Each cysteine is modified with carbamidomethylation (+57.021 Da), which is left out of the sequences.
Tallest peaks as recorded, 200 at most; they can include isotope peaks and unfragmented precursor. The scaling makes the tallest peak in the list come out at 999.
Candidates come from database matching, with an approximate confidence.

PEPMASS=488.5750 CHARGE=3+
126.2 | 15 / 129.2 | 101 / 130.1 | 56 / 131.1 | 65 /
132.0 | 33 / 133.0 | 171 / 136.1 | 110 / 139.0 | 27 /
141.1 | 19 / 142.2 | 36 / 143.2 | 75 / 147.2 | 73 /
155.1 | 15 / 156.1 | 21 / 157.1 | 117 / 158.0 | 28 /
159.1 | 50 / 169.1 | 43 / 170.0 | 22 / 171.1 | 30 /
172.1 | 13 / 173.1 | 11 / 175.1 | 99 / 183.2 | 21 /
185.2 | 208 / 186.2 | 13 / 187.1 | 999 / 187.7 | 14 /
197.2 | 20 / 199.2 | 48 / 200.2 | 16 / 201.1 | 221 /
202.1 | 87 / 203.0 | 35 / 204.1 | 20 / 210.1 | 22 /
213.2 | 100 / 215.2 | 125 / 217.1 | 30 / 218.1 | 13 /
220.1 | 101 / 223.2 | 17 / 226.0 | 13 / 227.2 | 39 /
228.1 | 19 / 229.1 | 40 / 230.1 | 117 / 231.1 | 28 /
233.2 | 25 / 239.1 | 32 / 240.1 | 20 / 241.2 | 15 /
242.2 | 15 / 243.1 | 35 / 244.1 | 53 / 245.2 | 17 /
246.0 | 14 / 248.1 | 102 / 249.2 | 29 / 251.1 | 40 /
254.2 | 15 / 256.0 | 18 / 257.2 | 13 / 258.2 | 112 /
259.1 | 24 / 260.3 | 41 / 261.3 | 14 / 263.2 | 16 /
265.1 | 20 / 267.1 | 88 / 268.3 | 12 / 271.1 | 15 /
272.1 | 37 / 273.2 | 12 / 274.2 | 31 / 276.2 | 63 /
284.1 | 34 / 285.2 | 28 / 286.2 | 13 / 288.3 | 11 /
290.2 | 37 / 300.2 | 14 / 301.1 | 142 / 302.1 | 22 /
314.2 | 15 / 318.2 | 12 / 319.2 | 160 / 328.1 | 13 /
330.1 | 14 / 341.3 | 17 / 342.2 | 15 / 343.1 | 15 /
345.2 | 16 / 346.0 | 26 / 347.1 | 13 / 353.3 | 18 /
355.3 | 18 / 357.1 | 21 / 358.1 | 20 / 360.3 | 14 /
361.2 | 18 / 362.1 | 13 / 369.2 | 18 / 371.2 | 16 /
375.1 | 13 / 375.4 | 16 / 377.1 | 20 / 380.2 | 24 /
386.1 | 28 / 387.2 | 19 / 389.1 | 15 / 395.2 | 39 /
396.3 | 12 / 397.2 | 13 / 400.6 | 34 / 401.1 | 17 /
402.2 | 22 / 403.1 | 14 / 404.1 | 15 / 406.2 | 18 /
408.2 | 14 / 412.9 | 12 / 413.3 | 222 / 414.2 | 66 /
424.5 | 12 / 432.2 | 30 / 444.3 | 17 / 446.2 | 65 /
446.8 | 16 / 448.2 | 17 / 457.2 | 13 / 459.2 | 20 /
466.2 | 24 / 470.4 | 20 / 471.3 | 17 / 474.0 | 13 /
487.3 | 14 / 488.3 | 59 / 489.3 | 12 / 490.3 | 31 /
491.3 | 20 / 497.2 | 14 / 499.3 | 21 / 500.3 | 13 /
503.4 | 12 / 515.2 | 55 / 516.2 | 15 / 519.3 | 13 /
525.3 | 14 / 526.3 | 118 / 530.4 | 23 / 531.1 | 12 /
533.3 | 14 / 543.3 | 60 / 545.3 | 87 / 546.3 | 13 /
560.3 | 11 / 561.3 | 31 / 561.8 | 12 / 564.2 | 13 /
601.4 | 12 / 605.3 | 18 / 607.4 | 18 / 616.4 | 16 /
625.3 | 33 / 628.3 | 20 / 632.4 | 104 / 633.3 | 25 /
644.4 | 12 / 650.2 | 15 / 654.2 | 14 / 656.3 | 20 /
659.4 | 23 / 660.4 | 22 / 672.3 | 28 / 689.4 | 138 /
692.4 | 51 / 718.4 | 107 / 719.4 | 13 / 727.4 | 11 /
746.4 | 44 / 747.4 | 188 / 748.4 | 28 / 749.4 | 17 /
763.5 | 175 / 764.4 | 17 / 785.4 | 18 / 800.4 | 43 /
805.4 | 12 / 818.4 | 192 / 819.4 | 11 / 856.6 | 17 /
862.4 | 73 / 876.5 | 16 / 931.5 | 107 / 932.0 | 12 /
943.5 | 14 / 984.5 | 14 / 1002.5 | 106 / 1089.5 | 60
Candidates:
- TLCSALEYLHEK (0.99)
Monoisotopic mass: 1462.7126 Da | Mass error: -6.4 ppm | Cleavages seen: 10 of 11 | Protein match: Protein kinase domain-containing protein (AB1Y20_015708, A0AB34K279) | Position in protein: 116-127 | Organism: Prymnesium parvum | Order not fixed by the main ion series: T1-L2
Peak assignments: y1 147.2, y2 276.2, y3 413.3, y4 526.3, y5 689.4, y6 818.4, y7 931.5, y7(2+) 466.2, y8 1002.5, y9 1089.5, y9(2+) 545.3, y10(2+) 625.3, b2 215.2, b11(2+) 659.4, y1-H2O 129.2, y2-H2O 258.2, y3-H2O 395.2, b5-H2O 515.2, a2 187.1, imm(Y) 136.1, y3-H2O isotope 396.3, y3 isotope 414.2, b5-H2O isotope 516.2, y6 isotope 819.4

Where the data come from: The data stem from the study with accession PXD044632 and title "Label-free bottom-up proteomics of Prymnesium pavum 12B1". Material from Prymnesium parvum was analysed. Experimental condition: strain: 12B1; material: lyophilized cell pellet; extract: tryptic peptides (urea/SDS lysate). Digestion of the proteins employed trypsin. Fragmentation: HCD; instrument: Orbitrap Fusion. Low-resolution MS/MS; allow 0.5 m/z on fragment masses.